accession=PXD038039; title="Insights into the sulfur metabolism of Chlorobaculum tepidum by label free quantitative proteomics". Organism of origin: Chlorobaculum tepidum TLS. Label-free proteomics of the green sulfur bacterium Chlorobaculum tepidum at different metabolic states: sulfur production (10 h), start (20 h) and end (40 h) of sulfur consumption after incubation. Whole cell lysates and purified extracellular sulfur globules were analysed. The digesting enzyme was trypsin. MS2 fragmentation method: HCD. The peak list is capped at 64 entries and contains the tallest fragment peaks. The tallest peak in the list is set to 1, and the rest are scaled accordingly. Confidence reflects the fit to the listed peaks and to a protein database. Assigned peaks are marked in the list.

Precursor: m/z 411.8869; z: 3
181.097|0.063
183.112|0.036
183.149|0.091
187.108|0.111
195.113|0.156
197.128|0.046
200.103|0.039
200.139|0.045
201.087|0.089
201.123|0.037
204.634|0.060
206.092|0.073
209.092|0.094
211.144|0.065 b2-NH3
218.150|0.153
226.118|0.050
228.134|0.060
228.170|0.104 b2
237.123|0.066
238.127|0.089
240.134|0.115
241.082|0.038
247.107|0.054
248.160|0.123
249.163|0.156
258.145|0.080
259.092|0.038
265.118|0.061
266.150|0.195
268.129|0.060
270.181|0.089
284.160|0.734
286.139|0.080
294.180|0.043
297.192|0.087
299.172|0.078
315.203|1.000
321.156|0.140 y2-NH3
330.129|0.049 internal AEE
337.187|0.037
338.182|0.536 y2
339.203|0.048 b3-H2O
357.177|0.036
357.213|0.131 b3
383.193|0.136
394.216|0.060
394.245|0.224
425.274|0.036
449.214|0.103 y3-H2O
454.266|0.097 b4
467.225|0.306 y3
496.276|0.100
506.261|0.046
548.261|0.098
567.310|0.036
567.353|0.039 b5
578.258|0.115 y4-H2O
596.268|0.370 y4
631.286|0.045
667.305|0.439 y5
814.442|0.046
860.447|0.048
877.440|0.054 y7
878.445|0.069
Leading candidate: VKEPLAEEYR (prob. 0.99)
Calculated mass: 1232.6401 Da; Precursor mass error: -1.0 ppm; Explained intensity: 32%; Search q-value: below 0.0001; Organism: Chlorobaculum tepidum; Order not fixed by the main ion series: V1-K2, Y9-R10